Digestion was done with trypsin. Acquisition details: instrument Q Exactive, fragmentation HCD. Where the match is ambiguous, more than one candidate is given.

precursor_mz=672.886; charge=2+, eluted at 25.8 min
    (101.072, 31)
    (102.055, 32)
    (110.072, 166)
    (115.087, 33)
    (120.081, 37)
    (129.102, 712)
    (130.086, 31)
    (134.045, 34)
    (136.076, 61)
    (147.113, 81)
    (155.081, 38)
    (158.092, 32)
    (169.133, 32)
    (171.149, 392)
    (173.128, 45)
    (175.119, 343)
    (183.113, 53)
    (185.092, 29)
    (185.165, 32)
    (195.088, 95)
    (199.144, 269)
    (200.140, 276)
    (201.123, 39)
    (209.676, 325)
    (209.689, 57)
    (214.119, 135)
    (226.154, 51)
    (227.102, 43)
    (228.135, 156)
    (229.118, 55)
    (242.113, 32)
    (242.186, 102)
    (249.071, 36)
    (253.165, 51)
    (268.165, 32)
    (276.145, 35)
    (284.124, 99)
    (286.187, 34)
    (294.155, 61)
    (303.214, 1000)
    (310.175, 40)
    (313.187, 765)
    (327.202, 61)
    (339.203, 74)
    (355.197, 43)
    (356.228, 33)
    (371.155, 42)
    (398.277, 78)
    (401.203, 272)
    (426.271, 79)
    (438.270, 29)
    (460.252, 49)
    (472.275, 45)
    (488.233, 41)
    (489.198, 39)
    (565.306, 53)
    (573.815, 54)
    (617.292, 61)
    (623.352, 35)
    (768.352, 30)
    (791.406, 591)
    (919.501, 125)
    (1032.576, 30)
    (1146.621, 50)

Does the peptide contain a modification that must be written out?
The answer is no.

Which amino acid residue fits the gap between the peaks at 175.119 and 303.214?
It works out to 128.095, which fits lysine (K) (residue mass 128.095).

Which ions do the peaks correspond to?
102.055	imm E
120.081	imm F
158.092	y1-NH3
171.149	a2
175.119	y1
199.144	b2
200.140	int. NL-CO
214.119	int. VN
226.154	int. KP
227.102	int. PE
228.135	int. NL
242.186	int. LK
286.187	y2-NH3
303.214	y2
313.187	b3
327.202	int. VNL
355.197	int. KPE
356.228	int. NLK
398.277	a4
426.271	b4
460.252	y7^2
489.198	int. PEFD
565.306	y4
573.815	y9^2
617.292	int. PEFDK
623.352	y10^2
791.406	y6
919.501	y7
1032.576	y8
1146.621	y9

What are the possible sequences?
VVNLKPEFDKR
Confidence: 0.99

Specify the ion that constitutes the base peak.
m/z 303.214 is due to y2, that is, the last 2 residues (KR), charge 1+.

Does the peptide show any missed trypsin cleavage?
1 altogether: after K10.

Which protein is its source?
Uncharacterized protein (BOX15_Mlig004483g1, A0A267ELJ2), residues 51 to 61 (shared; other genes: 1).